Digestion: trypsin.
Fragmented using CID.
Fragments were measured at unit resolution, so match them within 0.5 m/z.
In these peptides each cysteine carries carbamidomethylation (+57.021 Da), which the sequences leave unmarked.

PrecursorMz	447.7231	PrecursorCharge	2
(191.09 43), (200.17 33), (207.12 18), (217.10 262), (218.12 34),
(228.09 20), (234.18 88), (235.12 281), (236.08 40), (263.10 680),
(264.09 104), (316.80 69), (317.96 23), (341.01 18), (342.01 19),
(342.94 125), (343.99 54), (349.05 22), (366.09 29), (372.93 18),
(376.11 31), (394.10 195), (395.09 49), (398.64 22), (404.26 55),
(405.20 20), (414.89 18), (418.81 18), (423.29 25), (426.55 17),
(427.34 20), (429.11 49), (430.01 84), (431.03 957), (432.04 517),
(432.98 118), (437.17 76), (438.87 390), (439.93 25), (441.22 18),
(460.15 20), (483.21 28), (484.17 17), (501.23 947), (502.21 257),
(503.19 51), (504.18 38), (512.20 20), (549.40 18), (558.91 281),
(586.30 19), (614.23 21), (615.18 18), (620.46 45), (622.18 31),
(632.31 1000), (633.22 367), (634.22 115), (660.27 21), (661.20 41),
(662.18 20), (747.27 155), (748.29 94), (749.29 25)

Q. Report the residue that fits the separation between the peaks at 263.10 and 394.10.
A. The gap is 131.00, which matches methionine (M), residue mass 131.04.

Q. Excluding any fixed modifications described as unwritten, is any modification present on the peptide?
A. No, none to report.

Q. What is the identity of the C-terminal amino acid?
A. Lysine, K.

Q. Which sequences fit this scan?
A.
* FDMPGLSK (secure, 99%)

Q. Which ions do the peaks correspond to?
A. y2-NH3 217.10 | y2 234.18 | a2 235.12 | b2 263.10 | a3 366.09 | b3-H2O 376.11 | b3 394.10 | b3 isotope 395.09 | y4 404.26 | y4 isotope 405.20 | precursor-H2O++ 438.87 | y5-H2O 483.21 | y5 501.23 | y5 isotope 502.21 | y6-H2O 614.23 | y6 632.31 | y6 isotope 633.22 | b6 661.20 | b6 isotope 662.18 | y7 747.27

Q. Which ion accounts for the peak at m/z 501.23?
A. At m/z 501.23: y5, corresponding to the last 5 residues (PGLSK), charge 1+.

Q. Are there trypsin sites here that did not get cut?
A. Count: 0.